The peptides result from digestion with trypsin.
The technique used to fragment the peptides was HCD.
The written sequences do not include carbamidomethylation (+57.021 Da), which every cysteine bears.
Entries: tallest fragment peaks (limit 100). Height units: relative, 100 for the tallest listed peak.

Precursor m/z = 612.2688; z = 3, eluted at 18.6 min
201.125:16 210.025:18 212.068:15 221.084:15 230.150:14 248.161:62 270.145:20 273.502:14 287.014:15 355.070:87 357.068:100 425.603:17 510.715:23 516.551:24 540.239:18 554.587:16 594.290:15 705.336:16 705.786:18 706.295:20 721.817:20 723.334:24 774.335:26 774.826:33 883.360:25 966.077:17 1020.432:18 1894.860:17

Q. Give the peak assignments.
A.
248.16,y2+
723.33,y6+
883.36,y7+
1020.43,y8+
510.72,y8++
705.79,y11++
774.34,y12++
516.55,y12+++
540.24,b5+
230.15,y2-H2O+
705.34,y6-H2O+
706.30,y6-NH3+
270.15,b3-H2O+

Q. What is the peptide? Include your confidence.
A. SSIHDFQHCMNTETK
Estimated probability: 99%
Runners-up: none